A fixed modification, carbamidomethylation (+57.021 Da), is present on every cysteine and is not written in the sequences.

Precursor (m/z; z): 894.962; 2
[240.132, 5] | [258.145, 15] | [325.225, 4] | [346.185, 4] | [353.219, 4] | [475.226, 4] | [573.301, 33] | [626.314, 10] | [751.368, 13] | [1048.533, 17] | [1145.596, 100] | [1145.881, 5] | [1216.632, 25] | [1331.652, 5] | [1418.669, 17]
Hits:
1) VGTLSDAPPSIYLENGR | almost certain, 99%
Modified residues: none
Explained intensity: 96%
Cleavages seen: 9 of 16
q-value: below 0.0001
Precursor neutral mass: 1787.909 Da
Order not shown by the fragments: V1-T3, P9-I11, Y12-L13, N15-R17
Labelled peaks: 346.19 y(3)+, 475.23 y(4)+, 751.37 y(6)+, 1048.53 y(9)+, 1145.60 y(10)+, 573.30 y(10)++, 1216.63 y(11)+, 1331.65 y(12)+, 1418.67 y(13)+, 258.15 b(3)+, 240.13 b(3)-H2O+, 353.22 b(4)-H2O+, 626.31 b(7)-H2O+

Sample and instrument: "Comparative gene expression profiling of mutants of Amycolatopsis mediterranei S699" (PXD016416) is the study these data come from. The biological material was derived from Amycolatopsis mediterranei S699. The sample: material: cells. enzyme=trypsin. For these measurements the instrument was Q Exactive.